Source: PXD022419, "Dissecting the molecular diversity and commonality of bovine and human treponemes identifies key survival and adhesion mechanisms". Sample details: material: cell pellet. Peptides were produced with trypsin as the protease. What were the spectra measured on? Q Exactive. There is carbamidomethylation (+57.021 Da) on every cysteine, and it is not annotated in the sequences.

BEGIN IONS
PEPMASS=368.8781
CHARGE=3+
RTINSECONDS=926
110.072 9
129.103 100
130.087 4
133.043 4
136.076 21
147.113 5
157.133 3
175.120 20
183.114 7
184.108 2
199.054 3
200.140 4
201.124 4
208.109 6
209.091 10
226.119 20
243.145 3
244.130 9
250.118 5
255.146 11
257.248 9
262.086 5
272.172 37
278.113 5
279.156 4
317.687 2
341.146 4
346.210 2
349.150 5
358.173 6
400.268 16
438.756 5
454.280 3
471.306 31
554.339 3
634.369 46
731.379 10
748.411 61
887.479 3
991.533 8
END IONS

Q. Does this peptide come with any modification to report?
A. No reportable modification.

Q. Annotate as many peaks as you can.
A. [(175.120, "y1 +R"), (272.172, "y2 +P"), (400.268, "y3 +K"), (471.306, "y4 +A"), (634.369, "y5 +Y"), (317.687, "y5++"), (748.411, "y6 +N"), (438.756, "y7++ +K"), (991.533, "y8 +D"), (255.146, "y2-NH3"), (454.280, "y4-NH3"), (731.379, "y6-NH3"), (201.124, "a2"), (200.140, "int. AK"), (243.145, "int. KN"), (244.130, "int. DK"), (250.118, "int. NY-CO"), (278.113, "int. NY"), (349.150, "int. NYA"), (358.173, "int. DKN"), (136.076, "immonium Y")]

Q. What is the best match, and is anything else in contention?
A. LDKNYAKPR (99%)

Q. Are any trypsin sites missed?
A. 1, after K3.